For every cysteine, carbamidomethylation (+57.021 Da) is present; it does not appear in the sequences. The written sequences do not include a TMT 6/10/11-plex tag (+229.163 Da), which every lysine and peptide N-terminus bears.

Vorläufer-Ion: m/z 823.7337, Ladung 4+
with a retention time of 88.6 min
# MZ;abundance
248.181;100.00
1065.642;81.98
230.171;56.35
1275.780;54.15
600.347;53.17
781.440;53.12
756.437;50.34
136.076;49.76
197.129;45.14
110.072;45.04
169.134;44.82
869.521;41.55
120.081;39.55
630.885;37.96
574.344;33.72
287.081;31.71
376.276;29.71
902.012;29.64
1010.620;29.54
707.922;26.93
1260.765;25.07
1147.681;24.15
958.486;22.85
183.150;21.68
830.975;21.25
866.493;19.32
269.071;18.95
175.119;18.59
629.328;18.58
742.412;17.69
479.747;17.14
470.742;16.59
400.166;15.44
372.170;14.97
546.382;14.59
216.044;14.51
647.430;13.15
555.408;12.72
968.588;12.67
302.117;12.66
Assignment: VIIAGAGGAAHLPGM(ox)VAALTPLPVIGVPVQTR - confident
Calculated mass: 3290.9104 Da | Intensity explained: 64% | Bond coverage: 16 of 31 | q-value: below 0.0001 | Protein: N5-carboxyaminoimidazole ribonucleotide mutase (pur6, Q8GMR3) | Protein's organism: Synechococcus elongatus | Precursor neutral mass: 3290.906 Da
Labelled peaks: 175.119 y1 | 600.347 y5 | 756.437 y7 | 869.521 y8 | 968.588 y9 | 1065.642 y10 | 1275.780 y12 | 555.408 b3 | 1010.620 b10 | 1147.681 b11 | 574.344 b11^2 | 1260.765 b12 | 630.885 b12^2 | 707.922 b14^2 | 781.440 b15^2 | 830.975 b16^2 | 866.493 b17^2 | 902.012 b18^2 | 169.134 int PV-CO | 197.129 int PV | 302.117 int PGM(ox) | 110.072 Imm-H | 230.171 whole tag

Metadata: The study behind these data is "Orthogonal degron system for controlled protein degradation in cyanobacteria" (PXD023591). The material is from Synechococcus elongatus PCC 7942 = FACHB-805. Protein digestion was performed with trypsin.